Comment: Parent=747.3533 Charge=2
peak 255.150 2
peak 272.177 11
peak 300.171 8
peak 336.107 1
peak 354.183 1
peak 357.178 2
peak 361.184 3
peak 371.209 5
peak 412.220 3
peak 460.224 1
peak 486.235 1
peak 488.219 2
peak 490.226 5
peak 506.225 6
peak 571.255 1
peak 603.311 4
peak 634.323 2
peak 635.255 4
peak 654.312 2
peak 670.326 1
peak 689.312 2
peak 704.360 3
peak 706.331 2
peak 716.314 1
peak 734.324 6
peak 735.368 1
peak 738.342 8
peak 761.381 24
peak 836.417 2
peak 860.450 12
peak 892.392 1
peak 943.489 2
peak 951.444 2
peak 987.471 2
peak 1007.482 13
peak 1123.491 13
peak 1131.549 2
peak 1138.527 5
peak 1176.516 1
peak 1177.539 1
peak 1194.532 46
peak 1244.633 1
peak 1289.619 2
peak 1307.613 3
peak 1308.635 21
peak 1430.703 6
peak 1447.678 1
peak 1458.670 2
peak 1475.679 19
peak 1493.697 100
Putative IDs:
1. WLAN[Deamidated]GDTTKPFGGE - confident, 99%
PTMs: deamidation on N4 | Calculated mass: 1492.6834 Da | Share of listed intensity explained: 59% | Cleavages seen: 10 of 13 | Neutral mass: 1492.692 Da | Order taken from the database: P10-G12, G13-E14
Peak annotations:
272.177: a2
300.171: b2
357.178: int LAN[Deamidated]G
371.209: b3
486.235: b4
488.219: y5-H2O
506.225: y5
634.323: y6
654.312: y13++
735.368: y7
738.342: precursor-H2O++
836.417: y8
951.444: y9
1123.491: y11
1176.516: y12-H2O
1194.532: y12
1289.619: b12
1307.613: y13
1493.697: precursor

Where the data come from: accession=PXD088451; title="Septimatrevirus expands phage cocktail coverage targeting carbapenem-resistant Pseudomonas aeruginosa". Proteolysis: trypsin. Instrument = timsTOF HT.